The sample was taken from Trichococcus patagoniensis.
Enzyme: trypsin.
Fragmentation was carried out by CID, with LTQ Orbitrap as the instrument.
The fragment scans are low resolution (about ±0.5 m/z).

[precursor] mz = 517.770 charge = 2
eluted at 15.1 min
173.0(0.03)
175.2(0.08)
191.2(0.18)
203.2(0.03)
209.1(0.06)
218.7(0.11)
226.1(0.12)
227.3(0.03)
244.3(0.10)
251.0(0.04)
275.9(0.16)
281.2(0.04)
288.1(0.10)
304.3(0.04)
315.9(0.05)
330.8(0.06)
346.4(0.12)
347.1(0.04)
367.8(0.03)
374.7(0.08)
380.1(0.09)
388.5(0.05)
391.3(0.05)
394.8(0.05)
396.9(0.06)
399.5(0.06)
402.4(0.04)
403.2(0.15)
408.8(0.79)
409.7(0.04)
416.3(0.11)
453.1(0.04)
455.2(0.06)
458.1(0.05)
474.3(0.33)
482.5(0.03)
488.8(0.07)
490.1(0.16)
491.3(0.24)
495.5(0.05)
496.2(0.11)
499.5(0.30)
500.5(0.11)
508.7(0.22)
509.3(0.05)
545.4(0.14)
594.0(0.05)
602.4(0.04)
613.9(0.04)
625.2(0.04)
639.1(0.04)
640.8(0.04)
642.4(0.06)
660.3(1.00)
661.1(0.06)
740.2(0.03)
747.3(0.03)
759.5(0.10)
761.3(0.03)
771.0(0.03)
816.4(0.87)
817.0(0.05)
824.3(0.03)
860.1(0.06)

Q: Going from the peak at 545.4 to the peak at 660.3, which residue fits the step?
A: Observed 114.9, residue mass 115.0, matched to aspartate (D).

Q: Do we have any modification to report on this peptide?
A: No reportable modification.

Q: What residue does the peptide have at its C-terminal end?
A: Residue: arginine (R).

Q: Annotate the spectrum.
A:
288.1  y2
416.3  y3
545.4  y4
660.3  y5
759.5  y6
380.1  y6++
816.4  y7
408.8  y7++
474.3  y8++
275.9  b3
490.1  b5
747.3  b7
642.4  y5-H2O
191.2  a2
508.7  precursor-H2O++
661.1  y5 isotope

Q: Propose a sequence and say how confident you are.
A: SMGVDEKLR
Estimated confidence: firm, 99%
Competing matches: none

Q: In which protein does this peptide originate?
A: GTPase Obg (obg, A0A2T5IKC8), residues 406 to 414.

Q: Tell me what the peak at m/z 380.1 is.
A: The annotation at m/z 380.1 is y6++, which stands for the last 6 residues (VDEKLR), charge 2+.